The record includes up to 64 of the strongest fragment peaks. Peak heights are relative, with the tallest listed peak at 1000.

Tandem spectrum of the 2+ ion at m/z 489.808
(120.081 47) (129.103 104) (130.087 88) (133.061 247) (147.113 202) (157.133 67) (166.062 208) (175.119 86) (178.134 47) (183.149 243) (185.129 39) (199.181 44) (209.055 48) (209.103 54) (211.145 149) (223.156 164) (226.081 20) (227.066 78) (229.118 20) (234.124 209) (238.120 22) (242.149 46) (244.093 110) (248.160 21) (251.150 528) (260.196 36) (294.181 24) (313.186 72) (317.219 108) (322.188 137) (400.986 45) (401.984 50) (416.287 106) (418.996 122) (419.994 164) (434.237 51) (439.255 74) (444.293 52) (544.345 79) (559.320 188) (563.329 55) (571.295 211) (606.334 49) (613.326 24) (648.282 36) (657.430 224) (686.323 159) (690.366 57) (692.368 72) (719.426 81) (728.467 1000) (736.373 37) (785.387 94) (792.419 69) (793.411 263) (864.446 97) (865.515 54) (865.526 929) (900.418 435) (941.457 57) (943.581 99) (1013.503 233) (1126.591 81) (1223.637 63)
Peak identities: y1-H2O (129.103), y1-NH3 (130.087), y1 (147.113), int AL-CO (157.133), int AL (185.129), int HA (209.103), a2 (223.156), int LQ (242.149), b2 (251.150), y2 (260.196), int ALQ (313.186), y3 (317.219), b3 (322.188), y4 (416.287), y5 (544.345), b5 (563.329), y6 (657.430), b7 (719.426), y7 (728.467), y8 (865.526)
Proposed peptide: LHALQVGLK
ID confidence: 99%
PTMs: none
Cleavages seen: 8 of 8
Neutral mass: 977.601 Da

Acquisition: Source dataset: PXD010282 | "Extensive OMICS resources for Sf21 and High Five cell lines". Species listed for the study: Spodoptera frugiperda and Trichoplusia ni. The sample: strain: High Five; material: cells; extract: tryptic peptides, high pH reversed-phase prefractionated; method: MaxQuant Andromeda peak list, HCD FTMS. Protease: trypsin. Processing: isotope clusters collapsed and converted to charge 1; other peaks left as measured.